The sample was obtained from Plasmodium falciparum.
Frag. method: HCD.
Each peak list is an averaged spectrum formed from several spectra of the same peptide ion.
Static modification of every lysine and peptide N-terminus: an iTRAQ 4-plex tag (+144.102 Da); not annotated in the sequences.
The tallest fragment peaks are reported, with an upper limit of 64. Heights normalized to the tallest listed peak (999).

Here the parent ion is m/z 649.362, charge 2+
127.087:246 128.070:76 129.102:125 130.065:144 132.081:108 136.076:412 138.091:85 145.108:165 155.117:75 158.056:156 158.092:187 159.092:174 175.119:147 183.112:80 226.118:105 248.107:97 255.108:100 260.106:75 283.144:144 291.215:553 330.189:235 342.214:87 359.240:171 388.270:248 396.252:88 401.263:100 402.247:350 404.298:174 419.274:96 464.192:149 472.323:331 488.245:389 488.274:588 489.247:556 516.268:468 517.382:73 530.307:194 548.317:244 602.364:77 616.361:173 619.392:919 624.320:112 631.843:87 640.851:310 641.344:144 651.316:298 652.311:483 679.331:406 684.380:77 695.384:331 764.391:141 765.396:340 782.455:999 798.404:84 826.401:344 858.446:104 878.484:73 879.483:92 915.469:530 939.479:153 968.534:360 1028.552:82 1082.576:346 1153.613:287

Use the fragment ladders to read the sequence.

Precursor: m/z 649.362; charge: 2+; neutral mass: 1296.709 Da.

Here is the y series, read from the C-terminus and starting from water plus a proton (19.018):
y1 175.119: +156.101 = R
y3 359.240: +184.121 = a mass that would fit A + L/I
y4 472.323: +113.083 = L/I
y5 619.392: +147.069 = F
y6 782.455: +163.063 = Y
y7 968.534: +186.079 = W
y8 1082.576: +114.042 = N
What is left from the last y ion to MH+: 215.14 = A with the terminal +144.10

We read the b series from the N-terminus, starting from a proton (1.007):
b2 330.189: +329.182 = a mass that would fit A + N, or G + Q, after taking off the terminal +144.10
b3 516.268: +186.079 = W
b4 679.331: +163.063 = Y
b5 826.401: +147.070 = F
b6 939.479: +113.078 = L/I
Last b -> MH+ - H2O (whole peptide): 340.23 = a stretch that the mass alone does not identify

Together the steps give ANWYFL<184.121>R, with each open stretch written as its mass. Mass does not tell L from I, so L stands for either.

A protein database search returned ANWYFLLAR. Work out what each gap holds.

The gap of 184.121 is LA, calculated 184.121.
Whole peptide: calculated 1296.710 Da, measured 1296.709.

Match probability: 99%
Assigned peaks: 136.076 (Imm-Y), 145.108 (whole tag), 158.092 (y_1-NH3+), 159.092 (Imm-W), 175.119 (y_1+), 330.189 (b_2+), 342.214 (y_3-NH3+), 359.240 (y_3+), 464.192 (internal-NWY), 472.323 (y_4+), 488.274 (a_3+), 516.268 (b_3+), 602.364 (y_5-NH3+), 619.392 (y_5+), 640.851 (precursor-NH3++), 641.344 (precursor-NH3++ isotope), 679.331 (b_4+), 782.455 (y_6+), 798.404 (a_5+), 826.401 (b_5+), 939.479 (b_6+), 968.534 (y_7+), 1082.576 (y_8+)